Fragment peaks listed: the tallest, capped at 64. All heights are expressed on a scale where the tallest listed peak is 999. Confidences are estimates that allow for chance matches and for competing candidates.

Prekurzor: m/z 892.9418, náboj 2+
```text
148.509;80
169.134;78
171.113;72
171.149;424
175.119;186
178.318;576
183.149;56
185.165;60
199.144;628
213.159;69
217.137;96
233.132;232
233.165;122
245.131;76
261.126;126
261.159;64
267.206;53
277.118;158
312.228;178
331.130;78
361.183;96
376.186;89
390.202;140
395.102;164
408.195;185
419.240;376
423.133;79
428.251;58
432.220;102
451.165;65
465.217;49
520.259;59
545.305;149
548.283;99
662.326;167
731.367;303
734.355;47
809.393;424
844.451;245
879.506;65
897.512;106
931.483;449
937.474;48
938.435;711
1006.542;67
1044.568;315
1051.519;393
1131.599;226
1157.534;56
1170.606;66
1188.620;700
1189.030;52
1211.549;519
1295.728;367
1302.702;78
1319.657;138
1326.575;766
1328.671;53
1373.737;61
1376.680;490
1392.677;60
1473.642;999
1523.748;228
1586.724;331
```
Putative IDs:
- VVIFDC[Carbamidomethyl]IEFNEPFR, 95%
Modified residues: carbamidomethylation on C6 | Calculated monoisotopic mass: 1783.8603 Da | Mass error: +4.9 ppm | Share of listed intensity explained: 51% | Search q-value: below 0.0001 | Precursor neutral mass: 1783.869 Da | Order not fixed by the main ion series: P12-F13
Identified fragments: 171.149: a2 | 175.119: y1 | 185.165: internal VI-CO | 199.144: b2 | 213.159: internal VI | 233.165: internal IF-CO | 261.159: internal IF | 277.118: internal EF | 312.228: b3 | 376.186: internal IFD | 390.202: internal IEF | 419.240: y3 | 423.133: internal FDC[Carbamidomethyl] | 548.283: y4 | 662.326: y5 | 734.355: b6 | 809.393: y6 | 938.435: y7 | 1051.519: y8 | 1211.549: y9 | 1326.575: y10 | 1473.642: y11 | 1586.724: y12
Probably mixed in: M[Oxidation]LFGMGSLSLGELAGER (2+, m/z 892.44): 261.126: b2 | 361.183: y3 | 408.195: b3 | 432.220: y4 | 465.217: b4 | 545.305: y5 | 731.367: y7 | 844.451: y8 | 931.483: y9 | 1044.568: y10 | 1131.599: y11 | 1188.620: y12 | 1319.657: y13 | 1376.680: y14 | 1523.748: y15

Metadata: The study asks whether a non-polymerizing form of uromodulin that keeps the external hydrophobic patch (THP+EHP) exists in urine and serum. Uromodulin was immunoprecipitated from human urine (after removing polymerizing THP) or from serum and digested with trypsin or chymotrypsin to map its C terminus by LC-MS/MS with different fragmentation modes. The sample: organism: Homo sapiens; method: Orbitrap Fusion Lumos, trypsin digest, EThcD. The digesting enzyme was trypsin. Fragment ions were generated by HCD.